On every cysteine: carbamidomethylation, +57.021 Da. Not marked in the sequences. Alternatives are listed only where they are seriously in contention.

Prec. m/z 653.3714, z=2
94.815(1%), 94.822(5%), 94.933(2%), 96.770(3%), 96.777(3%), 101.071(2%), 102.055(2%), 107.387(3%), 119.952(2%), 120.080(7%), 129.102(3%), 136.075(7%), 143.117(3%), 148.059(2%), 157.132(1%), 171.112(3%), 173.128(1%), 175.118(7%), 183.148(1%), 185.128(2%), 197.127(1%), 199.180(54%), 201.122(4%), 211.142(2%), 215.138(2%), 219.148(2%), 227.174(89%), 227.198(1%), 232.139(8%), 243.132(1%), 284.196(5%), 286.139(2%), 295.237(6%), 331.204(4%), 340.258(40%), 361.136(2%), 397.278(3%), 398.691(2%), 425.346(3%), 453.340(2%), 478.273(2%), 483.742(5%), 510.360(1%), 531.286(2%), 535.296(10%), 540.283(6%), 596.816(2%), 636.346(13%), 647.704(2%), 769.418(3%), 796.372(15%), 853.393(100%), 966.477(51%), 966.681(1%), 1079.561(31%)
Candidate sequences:
#1 LLLLGCTGFVGR [high, 99%]
Modifications: only the fixed ones
Error: +0.6 ppm
Share of listed intensity explained: 87%
Backbone bonds with an ion: 10 of 11
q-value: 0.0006
Residues whose order the peaks leave open: none
Peaks accounted for: imm(F) = 120.080; int LG-CO = 143.117; int LG = 171.112; y1 = 175.118; a2 = 199.180; b2 = 227.174; y2 = 232.139; int LLG = 284.196; y3 = 331.204; b3 = 340.258; int LLLG = 397.278; y7++ = 398.691; a4 = 425.346; b4 = 453.340; y4 = 478.273; y9++ = 483.742; b5 = 510.360; y5 = 535.296; y10++ = 540.283; y6 = 636.346; y7 = 796.372; y8 = 853.393; y9 = 966.477; y10 = 1079.561

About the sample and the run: The sample: organism: Synechococcus; treatment: cyanophage infection. Enzyme: trypsin. The fragmentation method was HCD, and the measurements were made on Q Exactive.